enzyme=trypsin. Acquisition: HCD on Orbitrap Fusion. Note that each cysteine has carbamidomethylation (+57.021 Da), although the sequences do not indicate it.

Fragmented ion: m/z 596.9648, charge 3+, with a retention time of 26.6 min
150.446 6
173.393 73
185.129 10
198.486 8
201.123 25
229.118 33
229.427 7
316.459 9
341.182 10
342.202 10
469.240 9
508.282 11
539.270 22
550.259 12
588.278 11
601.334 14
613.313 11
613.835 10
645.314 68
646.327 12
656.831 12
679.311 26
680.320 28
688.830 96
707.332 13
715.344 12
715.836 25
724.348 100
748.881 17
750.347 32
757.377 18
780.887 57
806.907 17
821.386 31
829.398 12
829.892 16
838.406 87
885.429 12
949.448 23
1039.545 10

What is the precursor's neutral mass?
With 1.00728 as the proton mass, (m/z − 1.00728) × 3 = 1787.873 Da.

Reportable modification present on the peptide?
Yes. Reportable: oxidation on M14.

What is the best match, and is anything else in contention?
IDIASPDKQAAEDM(+15.99)LR
Estimated probability: 0.99
Close rivals: none close

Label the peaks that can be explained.
550.259 → y(4)
679.311 → y(5)
750.347 → y(6)
821.386 → y(7)
949.448 → y(8)
539.270 → y(9)++
645.314 → y(11)++
688.830 → y(12)++
724.348 → y(13)++
780.887 → y(14)++
838.406 → y(15)++
229.118 → b(2)
342.202 → b(3)
1039.545 → b(10)
588.278 → y(10)-NH3++
613.313 → y(11)-CH4SO++
656.831 → y(12)-CH4SO++
680.320 → y(12)-NH3++
715.344 → y(13)-H2O++
715.836 → y(13)-NH3++
829.398 → y(15)-H2O++
829.892 → y(15)-NH3++
201.123 → a(2)
185.129 → internal-IA
341.182 → internal-PDK
469.240 → internal-PDKQ

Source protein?
fructose-bisphosphate aldolase (fda1, A0A0D8FXD3), residues 179 to 194.

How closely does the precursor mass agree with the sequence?
The calculated m/z equals 596.9647; accordingly, the error equals +0.1 ppm.

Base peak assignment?
m/z 724.348 is due to y(13)++, that is, the last 13 residues (ASPDKQAAEDMLR), charge 2+.